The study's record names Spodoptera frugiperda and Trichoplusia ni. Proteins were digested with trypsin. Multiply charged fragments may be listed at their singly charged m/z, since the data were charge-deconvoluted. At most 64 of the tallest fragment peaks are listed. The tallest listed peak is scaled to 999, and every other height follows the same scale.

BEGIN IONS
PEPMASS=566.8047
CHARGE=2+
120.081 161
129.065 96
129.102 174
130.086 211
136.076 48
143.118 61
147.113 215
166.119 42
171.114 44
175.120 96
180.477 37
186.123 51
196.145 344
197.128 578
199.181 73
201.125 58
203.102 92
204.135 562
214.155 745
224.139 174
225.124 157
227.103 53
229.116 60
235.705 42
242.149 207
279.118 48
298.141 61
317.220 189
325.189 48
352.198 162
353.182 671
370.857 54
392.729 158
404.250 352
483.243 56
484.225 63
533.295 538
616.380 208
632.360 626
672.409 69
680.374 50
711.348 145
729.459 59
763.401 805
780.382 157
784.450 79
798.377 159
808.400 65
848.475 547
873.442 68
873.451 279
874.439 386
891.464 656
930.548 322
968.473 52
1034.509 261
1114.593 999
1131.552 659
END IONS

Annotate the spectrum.
147.113 y1, 204.135 y2, 317.220 y3, 404.250 y4, 533.295 y5, 632.360 y6, 763.401 y7, 891.464 y8, 242.149 b2, 129.102 y1-18, 130.086 y1-17, 186.123 y2-18, 873.451 y8-18, 874.439 y8-17, 224.139 b2-18, 225.124 b2-17, 352.198 b3-18, 353.182 b3-17, 483.243 b4-18, 484.225 b4-17, 711.348 b6-18, 798.377 b7-18, 214.155 a2, 143.118 internal-IG-28, 171.114 internal-IG, 201.125 internal-SI, 229.116 internal-VE

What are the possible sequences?
QIQMVESIGK [firm, 99%]